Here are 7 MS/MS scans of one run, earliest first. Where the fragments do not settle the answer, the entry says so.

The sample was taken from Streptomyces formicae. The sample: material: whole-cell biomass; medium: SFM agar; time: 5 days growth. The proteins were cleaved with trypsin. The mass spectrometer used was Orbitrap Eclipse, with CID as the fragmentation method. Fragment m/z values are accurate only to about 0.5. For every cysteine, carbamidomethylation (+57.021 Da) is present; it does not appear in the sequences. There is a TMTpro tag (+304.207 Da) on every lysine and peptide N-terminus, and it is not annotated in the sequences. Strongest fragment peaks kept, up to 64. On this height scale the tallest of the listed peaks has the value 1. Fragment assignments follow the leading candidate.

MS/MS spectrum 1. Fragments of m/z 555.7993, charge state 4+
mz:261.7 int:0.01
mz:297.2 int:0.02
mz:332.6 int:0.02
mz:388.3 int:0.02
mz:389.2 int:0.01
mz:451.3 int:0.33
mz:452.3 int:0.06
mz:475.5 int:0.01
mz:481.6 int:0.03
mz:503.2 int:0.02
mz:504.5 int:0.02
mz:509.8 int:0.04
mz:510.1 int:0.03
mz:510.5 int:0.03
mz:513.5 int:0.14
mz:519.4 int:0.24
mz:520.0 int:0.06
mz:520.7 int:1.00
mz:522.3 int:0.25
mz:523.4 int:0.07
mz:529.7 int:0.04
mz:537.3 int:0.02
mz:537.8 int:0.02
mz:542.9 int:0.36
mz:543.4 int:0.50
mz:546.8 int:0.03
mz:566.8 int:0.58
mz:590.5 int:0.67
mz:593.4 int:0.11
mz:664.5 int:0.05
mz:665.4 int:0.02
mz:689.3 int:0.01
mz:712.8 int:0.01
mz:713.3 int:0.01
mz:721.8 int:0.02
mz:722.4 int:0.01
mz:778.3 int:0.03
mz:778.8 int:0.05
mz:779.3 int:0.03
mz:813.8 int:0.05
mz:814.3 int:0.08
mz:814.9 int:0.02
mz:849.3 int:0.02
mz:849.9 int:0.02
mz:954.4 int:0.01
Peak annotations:
297.2: y3++
451.3: y1+
452.3: y1+ isotope
503.2: b2-H2O+
513.5: b12-H2O+++
519.4: b12+++
522.3: y2+
523.4: y2+ isotope
542.9: b13+++
566.8: b14+++
590.5: b15+++
593.4: y3+
664.5: y4+
665.4: y4+ isotope
721.8: b11++
778.3: b12++
Match: ESDHGM(ox)HVAGTIAAAK isolated at M+1
Chance of being right: 0.90
Could also be: nothing close
Chemical formula: C82[13C]14H157N23[15N]4O30S
Calculated monoisotopic mass: 2218.1661 Da
Cleavages seen: 5 of 15
Measured neutral mass: 2219.168 Da (M+1 peak)
Order not fixed by the main ion series: E1-T11

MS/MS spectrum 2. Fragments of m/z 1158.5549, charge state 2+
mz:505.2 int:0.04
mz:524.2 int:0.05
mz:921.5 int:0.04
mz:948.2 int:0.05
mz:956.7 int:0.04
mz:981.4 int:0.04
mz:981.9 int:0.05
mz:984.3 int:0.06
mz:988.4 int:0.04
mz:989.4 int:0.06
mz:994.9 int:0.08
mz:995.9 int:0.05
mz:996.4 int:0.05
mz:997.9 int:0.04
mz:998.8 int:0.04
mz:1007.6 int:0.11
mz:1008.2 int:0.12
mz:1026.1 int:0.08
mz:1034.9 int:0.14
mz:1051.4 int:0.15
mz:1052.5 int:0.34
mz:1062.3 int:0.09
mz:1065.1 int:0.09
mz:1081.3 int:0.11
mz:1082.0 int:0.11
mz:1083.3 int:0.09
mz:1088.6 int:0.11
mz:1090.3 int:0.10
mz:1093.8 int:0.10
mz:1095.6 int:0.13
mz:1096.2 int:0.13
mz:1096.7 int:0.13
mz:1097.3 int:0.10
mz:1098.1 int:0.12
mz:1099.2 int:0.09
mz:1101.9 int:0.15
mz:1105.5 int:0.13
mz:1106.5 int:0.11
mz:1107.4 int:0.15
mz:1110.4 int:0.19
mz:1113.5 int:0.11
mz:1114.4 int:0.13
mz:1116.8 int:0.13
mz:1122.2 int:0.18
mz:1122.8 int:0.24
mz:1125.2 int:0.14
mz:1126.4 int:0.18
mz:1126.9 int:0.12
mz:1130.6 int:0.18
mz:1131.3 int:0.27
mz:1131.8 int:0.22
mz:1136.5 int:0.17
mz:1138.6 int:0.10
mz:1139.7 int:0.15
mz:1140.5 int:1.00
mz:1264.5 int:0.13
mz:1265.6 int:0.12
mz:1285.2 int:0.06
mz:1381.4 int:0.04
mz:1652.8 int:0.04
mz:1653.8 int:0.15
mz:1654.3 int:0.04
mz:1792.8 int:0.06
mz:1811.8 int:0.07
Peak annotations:
505.2: b2+
524.2: y4+
1051.4: y9+
1062.3: b9+
1264.5: b11+
1265.6: b11+ isotope
1652.8: y16+
1792.8: y18-H2O+
Match: AEGTPSGGTSDTPTLDEYGR isolated at M+1
Chance of being right: 0.70
Could also be: nothing close
Measured neutral mass: 2315.095 Da (M+1 peak)

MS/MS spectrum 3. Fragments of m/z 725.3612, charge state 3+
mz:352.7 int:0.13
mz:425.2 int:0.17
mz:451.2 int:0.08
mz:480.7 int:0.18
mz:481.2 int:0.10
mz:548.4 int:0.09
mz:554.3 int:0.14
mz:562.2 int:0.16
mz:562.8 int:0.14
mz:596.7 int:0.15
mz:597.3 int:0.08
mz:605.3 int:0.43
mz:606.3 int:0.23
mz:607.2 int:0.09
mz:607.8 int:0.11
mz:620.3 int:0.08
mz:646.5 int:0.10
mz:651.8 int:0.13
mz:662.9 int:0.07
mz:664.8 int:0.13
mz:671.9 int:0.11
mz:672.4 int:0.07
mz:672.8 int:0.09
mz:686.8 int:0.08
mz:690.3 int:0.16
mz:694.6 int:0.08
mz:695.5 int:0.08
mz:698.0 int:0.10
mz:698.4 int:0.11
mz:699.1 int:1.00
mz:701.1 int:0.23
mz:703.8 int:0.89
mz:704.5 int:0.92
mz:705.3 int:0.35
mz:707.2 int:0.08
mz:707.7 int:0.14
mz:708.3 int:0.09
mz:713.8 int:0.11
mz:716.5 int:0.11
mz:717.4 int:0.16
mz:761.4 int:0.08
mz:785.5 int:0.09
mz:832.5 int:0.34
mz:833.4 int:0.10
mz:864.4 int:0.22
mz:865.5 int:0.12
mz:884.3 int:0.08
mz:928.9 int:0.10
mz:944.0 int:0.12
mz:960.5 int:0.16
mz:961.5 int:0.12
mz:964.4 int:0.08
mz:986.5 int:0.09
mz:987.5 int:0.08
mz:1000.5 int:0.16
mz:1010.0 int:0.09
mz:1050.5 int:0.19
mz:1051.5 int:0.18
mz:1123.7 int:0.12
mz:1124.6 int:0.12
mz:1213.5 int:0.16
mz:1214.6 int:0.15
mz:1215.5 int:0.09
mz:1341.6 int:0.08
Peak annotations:
425.2: y3+
554.3: y4+
562.8: b7++
605.3: b3+
646.5: b9-H2O++
704.5: b4+
705.3: b4+ isotope
717.4: y5+
832.5: b5+
833.4: b5+ isotope
864.4: y6+
865.5: y6+ isotope
960.5: b6+
961.5: b6+ isotope
1050.5: y8+
1123.7: b7+
1213.5: y9+
1214.6: y9+ isotope
1341.6: y10+
Match: ANDVQQYSVM(ox)YEHLR isolated at M+1
Chance of being right: 0.65
Could also be: ANDVQQ(deam)YSVM(ox)YEHLR 0.20; ANDVQ(deam)QYSVM(ox)YEHLR 0.10
Measured neutral mass: 2173.062 Da (M+1 peak)

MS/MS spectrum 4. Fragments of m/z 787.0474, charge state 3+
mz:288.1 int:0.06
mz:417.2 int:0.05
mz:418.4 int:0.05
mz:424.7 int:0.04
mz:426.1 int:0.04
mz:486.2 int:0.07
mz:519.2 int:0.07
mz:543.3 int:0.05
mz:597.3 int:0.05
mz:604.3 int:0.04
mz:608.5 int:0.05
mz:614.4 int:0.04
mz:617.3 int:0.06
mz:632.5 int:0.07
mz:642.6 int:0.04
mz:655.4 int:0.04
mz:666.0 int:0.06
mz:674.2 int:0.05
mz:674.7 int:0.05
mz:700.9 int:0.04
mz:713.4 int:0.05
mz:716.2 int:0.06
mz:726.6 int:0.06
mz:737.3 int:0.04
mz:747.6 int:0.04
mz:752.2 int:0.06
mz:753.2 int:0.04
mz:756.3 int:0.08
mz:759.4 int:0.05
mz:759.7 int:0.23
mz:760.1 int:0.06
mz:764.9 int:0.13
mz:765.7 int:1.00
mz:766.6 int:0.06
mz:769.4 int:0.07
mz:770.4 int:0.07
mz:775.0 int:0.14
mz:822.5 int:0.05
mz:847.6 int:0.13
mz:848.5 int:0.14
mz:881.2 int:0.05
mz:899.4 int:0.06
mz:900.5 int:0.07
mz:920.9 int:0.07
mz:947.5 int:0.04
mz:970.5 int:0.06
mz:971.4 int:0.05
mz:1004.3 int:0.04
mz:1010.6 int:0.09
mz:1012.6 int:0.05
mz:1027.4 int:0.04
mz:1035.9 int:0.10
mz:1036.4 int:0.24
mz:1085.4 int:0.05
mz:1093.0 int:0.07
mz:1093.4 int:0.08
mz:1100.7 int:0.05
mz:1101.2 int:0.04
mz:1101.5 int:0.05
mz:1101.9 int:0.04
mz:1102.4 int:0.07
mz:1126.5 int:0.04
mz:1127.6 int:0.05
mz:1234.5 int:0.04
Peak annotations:
288.1: y2+
417.2: y3+
543.3: y9++
614.4: b3-H2O+
632.5: b3+
655.4: y5+
847.6: b6+
899.4: y7+
1010.6: b7+
1035.9: b16++
1085.4: y9+
Match: ITIGSAYDM(ox)DADEHTEIR isolated at M+2
Chance of being right: 0.98
Could also be: nothing close
Chemical formula: C93[13C]7H158N24[15N]2O37S
Calculated monoisotopic mass: 2356.1177 Da
Cleavages seen: 8 of 17
Measured neutral mass: 2358.120 Da (M+2 peak)
Order not fixed by the main ion series: I1-I3, G4-A6, D8-M9, D10-A11, D12-E13, H14-T15, I17-R18

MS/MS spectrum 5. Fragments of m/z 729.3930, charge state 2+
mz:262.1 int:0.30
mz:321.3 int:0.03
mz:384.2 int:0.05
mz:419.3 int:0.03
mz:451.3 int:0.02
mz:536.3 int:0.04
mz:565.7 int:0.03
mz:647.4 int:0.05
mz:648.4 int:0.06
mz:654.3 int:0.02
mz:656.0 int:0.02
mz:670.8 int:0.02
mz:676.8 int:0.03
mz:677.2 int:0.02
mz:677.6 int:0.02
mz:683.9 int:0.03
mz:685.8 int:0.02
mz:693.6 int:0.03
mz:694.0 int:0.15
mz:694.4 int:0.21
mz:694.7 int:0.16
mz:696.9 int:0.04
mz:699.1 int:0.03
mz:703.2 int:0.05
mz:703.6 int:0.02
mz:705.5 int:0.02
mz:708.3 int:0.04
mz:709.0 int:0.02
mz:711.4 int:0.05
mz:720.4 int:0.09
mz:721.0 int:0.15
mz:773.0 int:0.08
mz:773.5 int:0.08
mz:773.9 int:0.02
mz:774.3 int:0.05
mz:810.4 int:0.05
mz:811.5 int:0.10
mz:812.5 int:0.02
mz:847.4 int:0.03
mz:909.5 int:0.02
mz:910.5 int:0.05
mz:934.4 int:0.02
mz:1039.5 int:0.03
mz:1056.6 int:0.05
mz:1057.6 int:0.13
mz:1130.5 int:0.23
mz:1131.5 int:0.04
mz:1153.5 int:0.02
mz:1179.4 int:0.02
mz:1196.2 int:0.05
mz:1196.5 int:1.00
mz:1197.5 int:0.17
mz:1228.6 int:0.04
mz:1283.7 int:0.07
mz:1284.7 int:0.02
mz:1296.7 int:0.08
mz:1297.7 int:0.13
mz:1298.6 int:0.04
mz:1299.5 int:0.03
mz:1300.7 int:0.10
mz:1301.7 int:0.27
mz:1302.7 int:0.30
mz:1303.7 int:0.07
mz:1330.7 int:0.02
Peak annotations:
384.2: y3-NH3+
419.3: b1+
909.5: b5+
1039.5: b6-NH3+
1056.6: b6+
Match: NVEYVFPER isolated at M+1
Chance of being right: 0.65
Could also be: nothing close
Measured neutral mass: 1456.771 Da (M+1 peak)

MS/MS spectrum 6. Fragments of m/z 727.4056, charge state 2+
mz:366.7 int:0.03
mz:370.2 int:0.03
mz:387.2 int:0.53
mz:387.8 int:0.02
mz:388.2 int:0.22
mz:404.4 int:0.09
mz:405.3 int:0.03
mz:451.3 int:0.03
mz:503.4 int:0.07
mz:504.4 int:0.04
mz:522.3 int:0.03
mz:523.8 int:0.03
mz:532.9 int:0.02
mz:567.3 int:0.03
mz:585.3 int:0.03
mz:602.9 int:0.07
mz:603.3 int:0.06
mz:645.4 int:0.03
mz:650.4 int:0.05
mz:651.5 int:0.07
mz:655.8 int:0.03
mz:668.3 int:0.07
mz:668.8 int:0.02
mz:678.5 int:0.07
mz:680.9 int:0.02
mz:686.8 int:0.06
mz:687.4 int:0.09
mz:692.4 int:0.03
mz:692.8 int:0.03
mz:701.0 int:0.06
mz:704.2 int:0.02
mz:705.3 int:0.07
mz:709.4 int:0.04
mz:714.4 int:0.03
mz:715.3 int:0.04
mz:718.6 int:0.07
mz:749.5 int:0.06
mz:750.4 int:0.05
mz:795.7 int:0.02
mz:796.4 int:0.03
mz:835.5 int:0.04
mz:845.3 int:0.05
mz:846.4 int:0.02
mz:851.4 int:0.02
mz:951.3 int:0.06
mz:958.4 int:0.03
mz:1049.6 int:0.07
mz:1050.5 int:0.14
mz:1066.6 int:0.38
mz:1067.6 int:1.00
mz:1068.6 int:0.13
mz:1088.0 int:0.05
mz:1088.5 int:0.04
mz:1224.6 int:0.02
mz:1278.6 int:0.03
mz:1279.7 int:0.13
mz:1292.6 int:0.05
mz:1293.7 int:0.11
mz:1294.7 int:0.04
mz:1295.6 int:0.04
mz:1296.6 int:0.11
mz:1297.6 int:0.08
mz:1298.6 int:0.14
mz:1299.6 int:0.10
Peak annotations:
370.2: y3-NH3+
387.2: y3+
404.4: b1+
405.3: b1+ isotope
503.4: b2+
585.3: y5-H2O+
603.3: y5+
650.4: b3+
687.4: y6-NH3+
749.5: b4+
1049.6: y9+
1066.6: b7+
1278.6: b9+
Match: VVFVTTDPDR isolated at M+1
Chance of being right: 0.99
Could also be: nothing close
Chemical formula: C59[13C]7H106N14[15N]2O20
Calculated monoisotopic mass: 1451.7945 Da
Cleavages seen: 7 of 9
Measured neutral mass: 1452.797 Da (M+1 peak)
Order not fixed by the main ion series: T6-D7, P8-D9

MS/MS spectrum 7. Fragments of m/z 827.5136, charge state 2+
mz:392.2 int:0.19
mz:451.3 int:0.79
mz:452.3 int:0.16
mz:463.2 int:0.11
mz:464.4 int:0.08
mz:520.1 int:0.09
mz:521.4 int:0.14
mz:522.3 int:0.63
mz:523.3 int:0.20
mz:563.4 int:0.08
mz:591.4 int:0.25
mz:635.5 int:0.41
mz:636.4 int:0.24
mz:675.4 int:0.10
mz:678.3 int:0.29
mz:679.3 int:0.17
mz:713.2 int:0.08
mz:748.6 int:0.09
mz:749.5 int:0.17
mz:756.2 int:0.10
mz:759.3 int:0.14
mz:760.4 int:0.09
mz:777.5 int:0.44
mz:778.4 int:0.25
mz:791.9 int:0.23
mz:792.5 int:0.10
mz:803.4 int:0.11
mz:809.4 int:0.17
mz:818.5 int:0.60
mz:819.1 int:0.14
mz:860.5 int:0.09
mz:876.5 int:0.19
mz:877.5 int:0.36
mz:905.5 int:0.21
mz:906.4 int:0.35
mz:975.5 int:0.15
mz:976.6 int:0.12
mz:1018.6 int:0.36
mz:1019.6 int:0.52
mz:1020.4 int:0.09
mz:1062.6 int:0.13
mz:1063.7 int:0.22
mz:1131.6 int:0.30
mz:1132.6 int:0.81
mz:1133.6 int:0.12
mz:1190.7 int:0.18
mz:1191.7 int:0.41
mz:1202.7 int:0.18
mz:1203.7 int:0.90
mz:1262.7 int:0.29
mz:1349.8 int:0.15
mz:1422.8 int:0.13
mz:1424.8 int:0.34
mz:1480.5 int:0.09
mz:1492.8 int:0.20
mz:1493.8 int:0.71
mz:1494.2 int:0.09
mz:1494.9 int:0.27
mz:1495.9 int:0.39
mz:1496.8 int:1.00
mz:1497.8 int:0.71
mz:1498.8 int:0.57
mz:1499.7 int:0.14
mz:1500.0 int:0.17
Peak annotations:
392.2: b1+
451.3: y1+
452.3: y1+ isotope
463.2: b2+
522.3: y2+
523.3: y2+ isotope
563.4: a4+
591.4: b4+
635.5: y3+
678.3: b5+
679.3: b5+ isotope
748.6: y4+
777.5: b6+
778.4: b6+ isotope
876.5: y5+
905.5: b7+
975.5: y6+
976.6: y6+ isotope
1018.6: b8+
1062.6: y7+
1131.6: b9+
1190.7: y9+
1202.7: b10+
Match: SAGASVQLLAK isolated at M+1
Chance of being right: 0.98
Could also be: nothing close
Chemical formula: C61[13C]14H131N15[15N]4O21
Calculated monoisotopic mass: 1652.0118 Da
Cleavages seen: 9 of 10
Measured neutral mass: 1653.013 Da (M+1 peak)
Order not fixed by the main ion series: G3-A4